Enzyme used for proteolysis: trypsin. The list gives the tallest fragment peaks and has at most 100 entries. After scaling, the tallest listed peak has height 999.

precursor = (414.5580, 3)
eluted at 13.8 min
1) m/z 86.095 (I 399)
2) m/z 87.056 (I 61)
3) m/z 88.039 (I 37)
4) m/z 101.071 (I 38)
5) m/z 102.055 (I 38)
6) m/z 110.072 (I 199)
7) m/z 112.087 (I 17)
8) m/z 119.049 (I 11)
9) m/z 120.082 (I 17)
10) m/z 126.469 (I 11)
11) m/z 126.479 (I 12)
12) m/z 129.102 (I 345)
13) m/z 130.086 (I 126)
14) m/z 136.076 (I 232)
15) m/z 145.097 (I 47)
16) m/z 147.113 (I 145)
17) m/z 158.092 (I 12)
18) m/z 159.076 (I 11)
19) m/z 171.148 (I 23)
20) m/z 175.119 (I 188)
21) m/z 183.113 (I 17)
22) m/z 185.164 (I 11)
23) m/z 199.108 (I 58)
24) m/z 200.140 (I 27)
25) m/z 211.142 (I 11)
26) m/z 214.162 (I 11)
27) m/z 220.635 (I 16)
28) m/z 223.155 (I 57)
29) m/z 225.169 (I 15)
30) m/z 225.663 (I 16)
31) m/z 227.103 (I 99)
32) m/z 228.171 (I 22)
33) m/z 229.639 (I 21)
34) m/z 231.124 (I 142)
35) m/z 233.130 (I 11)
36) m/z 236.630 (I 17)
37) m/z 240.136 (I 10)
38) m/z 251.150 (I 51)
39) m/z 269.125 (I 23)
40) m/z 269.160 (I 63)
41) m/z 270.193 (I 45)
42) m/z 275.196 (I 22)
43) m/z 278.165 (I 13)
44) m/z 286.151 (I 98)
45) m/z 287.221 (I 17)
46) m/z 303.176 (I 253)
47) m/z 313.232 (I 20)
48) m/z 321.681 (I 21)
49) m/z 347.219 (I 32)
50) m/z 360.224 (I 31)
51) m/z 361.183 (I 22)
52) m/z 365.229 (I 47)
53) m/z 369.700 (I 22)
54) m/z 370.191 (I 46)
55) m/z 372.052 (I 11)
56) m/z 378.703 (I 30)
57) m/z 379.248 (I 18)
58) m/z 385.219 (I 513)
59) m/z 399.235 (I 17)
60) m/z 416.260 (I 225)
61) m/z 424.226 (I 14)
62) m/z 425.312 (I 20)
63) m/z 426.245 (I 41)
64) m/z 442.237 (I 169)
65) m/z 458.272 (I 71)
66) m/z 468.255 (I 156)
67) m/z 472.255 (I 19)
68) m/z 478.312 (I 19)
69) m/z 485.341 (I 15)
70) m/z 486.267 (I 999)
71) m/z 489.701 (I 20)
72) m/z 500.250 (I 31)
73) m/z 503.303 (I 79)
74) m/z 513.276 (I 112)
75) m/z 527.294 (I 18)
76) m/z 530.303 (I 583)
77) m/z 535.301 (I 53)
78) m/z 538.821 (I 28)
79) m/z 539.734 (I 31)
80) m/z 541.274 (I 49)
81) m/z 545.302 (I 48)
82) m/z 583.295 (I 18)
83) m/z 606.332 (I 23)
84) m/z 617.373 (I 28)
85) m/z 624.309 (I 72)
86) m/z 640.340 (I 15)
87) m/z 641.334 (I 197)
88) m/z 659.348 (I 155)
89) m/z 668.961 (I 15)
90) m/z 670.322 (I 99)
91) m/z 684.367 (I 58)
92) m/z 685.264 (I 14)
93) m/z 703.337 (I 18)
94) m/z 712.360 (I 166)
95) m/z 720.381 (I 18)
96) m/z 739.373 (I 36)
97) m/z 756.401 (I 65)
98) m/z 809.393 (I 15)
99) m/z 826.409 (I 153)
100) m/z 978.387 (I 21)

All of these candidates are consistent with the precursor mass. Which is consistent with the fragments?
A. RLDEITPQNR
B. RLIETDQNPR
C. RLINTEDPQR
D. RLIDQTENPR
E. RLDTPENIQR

Which one? E, RLDTPENIQR. b and y ions with a match: 3 for A, 2 for B, 3 for C, 2 for D and 12 for E.

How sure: confident, 99%
Interpreted peaks: 86.095 imm L/I; 87.056 imm N; 88.039 imm D; 101.071 imm Q; 102.055 imm E; 112.087 imm R-NH3; 158.092 y1-NH3+; 175.119 y1+; 199.108 internal TP; 227.103 internal PE; 270.193 b2+; 286.151 y2-NH3+; 303.176 y2+; 369.700 y6-H2O++; 370.191 y6-NH3++; 378.703 y6++; 385.219 b3+; 399.235 y3-NH3+; 416.260 y3+; 458.272 a4+; 468.255 b4-H2O+; 486.267 b4+; 513.276 y4-NH3+; 530.303 y4+; 641.334 y5-H2O+; 659.348 y5+; 684.367 a6+; 712.360 b6+; 739.373 y6-NH3+; 756.401 y6+; 826.409 b7+